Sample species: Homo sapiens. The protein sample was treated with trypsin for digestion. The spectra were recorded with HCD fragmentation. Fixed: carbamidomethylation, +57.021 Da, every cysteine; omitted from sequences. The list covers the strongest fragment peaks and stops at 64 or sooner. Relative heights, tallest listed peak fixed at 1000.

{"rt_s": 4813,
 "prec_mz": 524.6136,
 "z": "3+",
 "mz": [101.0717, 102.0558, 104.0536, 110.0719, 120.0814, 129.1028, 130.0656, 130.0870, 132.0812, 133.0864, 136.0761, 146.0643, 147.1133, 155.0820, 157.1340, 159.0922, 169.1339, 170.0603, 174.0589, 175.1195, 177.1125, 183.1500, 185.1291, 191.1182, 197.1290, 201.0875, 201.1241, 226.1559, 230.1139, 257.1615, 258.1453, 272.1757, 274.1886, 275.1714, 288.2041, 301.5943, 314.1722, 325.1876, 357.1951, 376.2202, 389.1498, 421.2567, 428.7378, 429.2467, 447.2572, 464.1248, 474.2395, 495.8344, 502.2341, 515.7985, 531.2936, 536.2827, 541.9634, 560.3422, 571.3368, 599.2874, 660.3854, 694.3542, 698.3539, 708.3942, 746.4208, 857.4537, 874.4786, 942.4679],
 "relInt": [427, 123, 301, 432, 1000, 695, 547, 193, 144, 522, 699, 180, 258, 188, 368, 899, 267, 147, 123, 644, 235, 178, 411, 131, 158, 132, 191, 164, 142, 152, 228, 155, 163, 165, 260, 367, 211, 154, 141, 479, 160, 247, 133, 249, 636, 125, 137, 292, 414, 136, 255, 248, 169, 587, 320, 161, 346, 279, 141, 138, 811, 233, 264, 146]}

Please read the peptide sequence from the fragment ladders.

Taking the precursor at m/z 524.6136 with its charge of 3+, we get a neutral mass of 1570.819 Da.

y ladder (C-terminus first), start = water + proton (19.018):
y1 147.1133: +128.0955 = K
y2 275.1714: +128.0581 = Q
y3 376.2202: +101.0488 = T
y4 447.2572: +71.0370 = A
y5 560.3422: +113.0850 = L/I
y6 746.4208: +186.0786 = W
y7 874.4786: +128.0578 = Q
From the final y ion to the full peptide (MH+): 697.35 = unidentified residues

b ladder, starting at 1.007 for a proton, read from the N-terminus:
b2 185.1291: +184.1218 = a gap that could be A + L/I
b3 314.1722: +129.0431 = E
b5 502.2341: +188.0619 = a gap that could be G + M, or S + T
b6 599.2874: +97.0533 = P
b7 698.3539: +99.0665 = V

So far the sequence reads [184.1218 Da]E[188.0619 Da]PVQWLATQK, with masses in place of the unread parts. I and L are not distinguished.

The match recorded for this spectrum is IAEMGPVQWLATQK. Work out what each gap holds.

- IA: calculated 184.121, observed 184.1218
- MG: calculated 188.062, observed 188.0619
Peptide mass: 1570.818 Da (calculated).

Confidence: 99%
Ions assigned:
147.1133 → y1
275.1714 → y2
376.2202 → y3
447.2572 → y4
560.3422 → y5
746.4208 → y6
874.4786 → y7
694.3542 → y12++
185.1291 → b2
314.1722 → b3
502.2341 → b5
599.2874 → b6
698.3539 → b7
129.1028 → y1-H2O
130.0870 → y1-NH3
257.1615 → y2-H2O
258.1453 → y2-NH3
429.2467 → y4-H2O
857.4537 → y7-NH3
428.7378 → y7-H2O++
157.1340 → a2
474.2395 → a5
325.1876 → internal PVQ
389.1498 → internal AEMG
101.0717 → immonium Q
102.0558 → immonium E
104.0536 → immonium M
159.0922 → immonium W